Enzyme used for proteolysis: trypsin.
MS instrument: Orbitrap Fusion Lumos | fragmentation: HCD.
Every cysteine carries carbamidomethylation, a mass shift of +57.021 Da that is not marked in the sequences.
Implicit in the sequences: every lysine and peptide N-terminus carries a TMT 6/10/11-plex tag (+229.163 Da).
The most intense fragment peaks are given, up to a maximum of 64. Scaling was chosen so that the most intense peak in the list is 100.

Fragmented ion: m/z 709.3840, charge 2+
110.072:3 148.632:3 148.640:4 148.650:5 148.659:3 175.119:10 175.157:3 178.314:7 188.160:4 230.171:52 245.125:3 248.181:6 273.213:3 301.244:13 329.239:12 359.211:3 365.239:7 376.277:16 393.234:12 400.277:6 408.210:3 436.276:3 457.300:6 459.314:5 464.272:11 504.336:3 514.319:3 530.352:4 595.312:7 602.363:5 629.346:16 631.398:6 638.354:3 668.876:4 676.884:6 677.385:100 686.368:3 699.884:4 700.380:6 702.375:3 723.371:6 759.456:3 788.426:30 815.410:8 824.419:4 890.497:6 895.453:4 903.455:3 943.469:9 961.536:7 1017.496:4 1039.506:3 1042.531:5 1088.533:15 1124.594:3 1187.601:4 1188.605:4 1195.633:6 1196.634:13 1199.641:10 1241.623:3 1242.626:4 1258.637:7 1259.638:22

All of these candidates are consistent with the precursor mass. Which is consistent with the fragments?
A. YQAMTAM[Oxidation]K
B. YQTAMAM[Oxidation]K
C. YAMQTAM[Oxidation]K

Answer: C

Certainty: almost certain, 99%
Ions assigned: 376.277: y1 +K | 393.234: b1 +Y | 464.272: b2 +A | 595.312: b3 +M | 723.371: b4 +Q | 824.419: b5 +T | 895.453: b6 +A | 459.314: y2-CH4SO | 530.352: y3-CH4SO | 631.398: y4-CH4SO | 677.385: y4-H2O | 759.456: y5-CH4SO | 890.497: y6-CH4SO | 961.536: y7-CH4SO | 365.239: a1 | 436.276: a2 | 700.380: parent-H2O 2+ | 230.171: whole tag